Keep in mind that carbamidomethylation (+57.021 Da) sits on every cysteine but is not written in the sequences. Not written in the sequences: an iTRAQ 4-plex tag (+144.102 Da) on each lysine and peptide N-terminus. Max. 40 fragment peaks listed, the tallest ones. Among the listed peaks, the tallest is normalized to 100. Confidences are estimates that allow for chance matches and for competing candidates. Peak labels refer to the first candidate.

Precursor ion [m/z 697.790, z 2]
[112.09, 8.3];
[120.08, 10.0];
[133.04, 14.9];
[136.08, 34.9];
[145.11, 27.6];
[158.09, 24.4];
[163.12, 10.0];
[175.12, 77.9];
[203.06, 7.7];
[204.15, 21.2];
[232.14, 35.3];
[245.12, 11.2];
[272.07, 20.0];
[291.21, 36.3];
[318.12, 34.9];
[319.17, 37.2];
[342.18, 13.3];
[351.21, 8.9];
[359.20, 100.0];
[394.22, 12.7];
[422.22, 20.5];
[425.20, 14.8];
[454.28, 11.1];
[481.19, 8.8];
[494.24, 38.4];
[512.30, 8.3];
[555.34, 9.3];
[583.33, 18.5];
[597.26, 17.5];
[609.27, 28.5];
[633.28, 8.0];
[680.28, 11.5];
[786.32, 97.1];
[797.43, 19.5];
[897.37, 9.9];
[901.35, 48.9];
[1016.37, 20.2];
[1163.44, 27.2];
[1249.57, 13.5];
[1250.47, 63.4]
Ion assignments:
* 175.12 = y1 +R
* 786.32 = y7
* 901.35 = y8 +D
* 1016.37 = y9 +D
* 1163.44 = y10 +F
* 232.14 = b1 +S
* 494.24 = b3 +FD
* 609.27 = b4 +D
* 897.37 = b8
* 158.09 = y1-NH3
* 318.12 = y2-NH3
* 481.19 = y3-NH3
* 204.15 = a1
* 351.21 = a2
* 112.09 = immonium R-NH3
* 120.08 = immonium F
* 133.04 = immonium C(cam)
* 136.08 = immonium Y
* 145.11 = intact tag
Assignment: SFDDSGSGYCR
Reliability: high, 99%
Intensity explained: 55%; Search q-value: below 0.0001; Source protein: Fatty acid synthase (Fasn, P19096); Position in protein: 214-224; Residues the ladder does not order: S5-G8, Y9-C10

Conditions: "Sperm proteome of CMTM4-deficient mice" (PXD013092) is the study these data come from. Sample from Mus musculus. Sample conditions: material: sperm; itraq mix: Cmtm4 knockout and wild type. The peptides come from proteins digested with trypsin. Data were collected on Q Exactive.